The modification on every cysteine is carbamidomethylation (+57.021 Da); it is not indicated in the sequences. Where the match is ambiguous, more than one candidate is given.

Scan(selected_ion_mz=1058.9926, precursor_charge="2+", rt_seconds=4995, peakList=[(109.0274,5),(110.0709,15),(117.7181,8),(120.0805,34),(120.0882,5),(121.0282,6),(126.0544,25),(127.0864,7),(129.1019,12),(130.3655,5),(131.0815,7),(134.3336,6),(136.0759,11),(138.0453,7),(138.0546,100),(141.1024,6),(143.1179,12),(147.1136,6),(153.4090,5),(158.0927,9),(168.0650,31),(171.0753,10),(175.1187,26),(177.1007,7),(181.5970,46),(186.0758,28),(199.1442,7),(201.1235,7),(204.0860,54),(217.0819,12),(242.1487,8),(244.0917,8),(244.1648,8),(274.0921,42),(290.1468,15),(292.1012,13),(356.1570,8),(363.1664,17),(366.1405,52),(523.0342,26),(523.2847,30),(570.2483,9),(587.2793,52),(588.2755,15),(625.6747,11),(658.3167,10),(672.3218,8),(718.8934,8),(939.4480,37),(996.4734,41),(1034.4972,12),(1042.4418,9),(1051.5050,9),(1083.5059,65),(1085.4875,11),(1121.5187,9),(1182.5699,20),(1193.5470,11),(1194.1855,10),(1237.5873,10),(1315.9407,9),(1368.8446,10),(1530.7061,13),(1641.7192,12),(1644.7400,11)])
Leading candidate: SAFGLTDDQVSGPPSAPAEDR (prob. 0.99)
Chemical formula: C89H137N25O35
Calculated mass: 2115.9709 Da
Intensity explained: 32%
Cleavages seen: 10 of 20
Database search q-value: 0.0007
Protein: Protein TFG (TFG, Q92734)
Residues: 183-203
Protein's organism: Homo sapiens
Cleavage: one end was not made by the enzyme
Order taken from the database: S1-G4, T6-Q9, P13-S15, P17-E19
Fragment annotation: 175.1187: y1, 290.1468: y2, 587.2793: y5, 658.3167: y6, 939.4480: y9, 996.4734: y10, 1083.5059: y11, 1182.5699: y12, 1641.7192: y16, 363.1664: b4, 1121.5187: b11, 1530.7061: b16, 158.0927: y1-NH3, 570.2483: y5-NH3, 131.0815: a2, 120.0805: immonium F

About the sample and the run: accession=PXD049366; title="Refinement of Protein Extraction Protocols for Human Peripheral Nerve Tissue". The sample comes from Homo sapiens. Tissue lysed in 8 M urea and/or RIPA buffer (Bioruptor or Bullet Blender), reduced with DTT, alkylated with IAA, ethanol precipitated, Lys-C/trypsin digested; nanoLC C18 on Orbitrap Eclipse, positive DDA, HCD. Recorded for this sample: material: sural nerve tissue, fresh frozen; extract: RIPA buffer then 8 M urea, Bullet Blender; dose: 4700 µg tissue. Protease used: trypsin. Recorded with HCD fragmentation (instrument: Orbitrap Eclipse).